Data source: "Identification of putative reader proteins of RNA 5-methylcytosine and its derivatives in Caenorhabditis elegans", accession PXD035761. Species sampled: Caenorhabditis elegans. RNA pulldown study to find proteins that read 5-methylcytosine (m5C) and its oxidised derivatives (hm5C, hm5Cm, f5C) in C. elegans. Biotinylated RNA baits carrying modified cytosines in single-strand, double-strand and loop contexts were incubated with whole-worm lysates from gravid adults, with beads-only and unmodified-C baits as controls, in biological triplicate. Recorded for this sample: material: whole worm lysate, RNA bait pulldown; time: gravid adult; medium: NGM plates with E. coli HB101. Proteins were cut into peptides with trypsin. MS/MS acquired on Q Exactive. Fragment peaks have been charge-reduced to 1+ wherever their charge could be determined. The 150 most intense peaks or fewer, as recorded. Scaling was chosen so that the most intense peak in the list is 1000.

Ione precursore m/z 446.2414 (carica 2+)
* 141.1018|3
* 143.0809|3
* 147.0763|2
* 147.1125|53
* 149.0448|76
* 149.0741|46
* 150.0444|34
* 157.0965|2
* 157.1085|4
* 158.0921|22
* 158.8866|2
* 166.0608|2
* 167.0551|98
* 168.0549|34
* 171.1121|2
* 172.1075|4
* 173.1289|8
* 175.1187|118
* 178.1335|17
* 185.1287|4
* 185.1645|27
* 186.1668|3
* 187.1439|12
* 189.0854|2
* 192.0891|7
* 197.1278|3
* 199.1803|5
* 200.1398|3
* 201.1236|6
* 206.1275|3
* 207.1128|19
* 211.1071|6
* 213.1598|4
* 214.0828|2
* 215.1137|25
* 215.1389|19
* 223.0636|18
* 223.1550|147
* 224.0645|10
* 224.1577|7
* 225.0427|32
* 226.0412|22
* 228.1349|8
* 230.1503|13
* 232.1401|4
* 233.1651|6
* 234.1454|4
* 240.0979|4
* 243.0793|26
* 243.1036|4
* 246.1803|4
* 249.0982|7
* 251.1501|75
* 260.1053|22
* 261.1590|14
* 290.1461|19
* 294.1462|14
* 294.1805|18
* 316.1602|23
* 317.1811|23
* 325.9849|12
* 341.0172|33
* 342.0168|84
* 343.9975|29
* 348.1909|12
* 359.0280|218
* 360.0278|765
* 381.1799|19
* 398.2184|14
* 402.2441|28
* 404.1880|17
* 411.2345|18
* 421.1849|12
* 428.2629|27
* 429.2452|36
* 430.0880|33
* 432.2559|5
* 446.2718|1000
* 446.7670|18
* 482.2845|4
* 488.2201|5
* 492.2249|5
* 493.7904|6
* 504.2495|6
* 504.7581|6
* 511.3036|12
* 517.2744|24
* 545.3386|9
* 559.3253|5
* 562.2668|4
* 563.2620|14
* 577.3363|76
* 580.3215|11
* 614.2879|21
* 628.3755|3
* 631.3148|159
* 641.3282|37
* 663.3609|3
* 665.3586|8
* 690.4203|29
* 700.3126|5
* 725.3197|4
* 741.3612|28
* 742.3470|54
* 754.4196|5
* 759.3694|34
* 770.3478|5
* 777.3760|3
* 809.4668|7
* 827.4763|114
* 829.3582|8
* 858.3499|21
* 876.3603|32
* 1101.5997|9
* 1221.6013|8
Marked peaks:
223.16: a2
577.34: y5-CH4SO
251.15: b2
147.11: y1
641.33: y5
690.42: y6-CH4SO
317.18: y3-CH4SO
381.18: y3
398.22: b3
294.15: y2
230.15: y2-CH4SO
511.30: b4
580.32: b5-H2O
224.16: a2+i
754.42: y6
Candidate sequences:
#1 HIFLSM[Oxidation]K	strong, 90%
Chemical formula: C41H66N10O10S
Calculated mass: 890.4684 Da
Mass error: -0.2 ppm
Explained intensity: 12%
Bonds covered: 6 of 6
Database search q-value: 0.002
Stretches of unproven order: none